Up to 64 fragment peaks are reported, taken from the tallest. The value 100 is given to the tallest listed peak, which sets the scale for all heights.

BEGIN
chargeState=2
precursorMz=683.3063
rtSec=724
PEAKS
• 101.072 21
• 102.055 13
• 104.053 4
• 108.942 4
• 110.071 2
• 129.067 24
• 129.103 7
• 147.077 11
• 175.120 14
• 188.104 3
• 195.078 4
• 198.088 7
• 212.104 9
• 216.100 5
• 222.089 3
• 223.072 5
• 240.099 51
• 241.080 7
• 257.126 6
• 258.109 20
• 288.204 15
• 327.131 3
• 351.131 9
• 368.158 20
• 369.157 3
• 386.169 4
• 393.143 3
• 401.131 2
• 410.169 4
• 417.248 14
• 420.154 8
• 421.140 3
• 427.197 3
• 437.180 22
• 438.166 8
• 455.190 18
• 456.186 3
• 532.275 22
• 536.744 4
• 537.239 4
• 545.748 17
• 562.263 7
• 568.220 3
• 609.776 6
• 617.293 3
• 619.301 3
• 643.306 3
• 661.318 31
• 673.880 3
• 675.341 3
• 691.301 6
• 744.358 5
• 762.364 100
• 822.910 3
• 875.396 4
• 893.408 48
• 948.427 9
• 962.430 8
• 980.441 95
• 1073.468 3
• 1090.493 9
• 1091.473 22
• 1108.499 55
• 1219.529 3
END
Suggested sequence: EQQSMTEDEIR (99%)
Precursor mass error: +7.5 ppm | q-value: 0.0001 | Organism: Acididesulfobacillus acetoxydans | Measured neutral mass: 1364.598 Da | Residues whose order the peaks leave open: E1-Q2
Peak assignments: {"101.072": "Q immonium", "102.055": "a_1", "104.053": "M immonium", "175.120": "y_1", "188.104": "internal QS-CO", "198.088": "internal QS-H2O", "216.100": "internal QS", "240.099": "b_2-H2O", "241.080": "b_2-NH3", "257.126": "internal QQ", "258.109": "b_2", "288.204": "y_2", "368.158": "b_3-H2O", "386.169": "b_3", "417.248": "y_3", "455.190": "b_4-H2O", "532.275": "y_4", "545.748": "y_9-H2O(2+)", "609.776": "y_10-H2O(2+)", "643.306": "y_5-H2O", "661.318": "y_5", "744.358": "y_6-H2O", "762.364": "y_6", "875.396": "y_7-H2O", "893.408": "y_7", "962.430": "y_8-H2O", "980.441": "y_8", "1090.493": "y_9-H2O", "1091.473": "y_9-NH3", "1108.499": "y_9", "1219.529": "y_10-NH3"}

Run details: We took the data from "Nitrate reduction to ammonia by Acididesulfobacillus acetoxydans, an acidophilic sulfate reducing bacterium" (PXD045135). Sample from Acididesulfobacillus acetoxydans. Sample conditions: strain: DSM 29876; material: cells; medium: anoxic basal medium with glycerol and yeast extract; time: mid-exponential phase; treatment: sulfate as electron acceptor (20 mM sulfate). Proteins were cut into peptides with trypsin. Acquisition details: instrument Orbitrap Exploris 480, fragmentation HCD.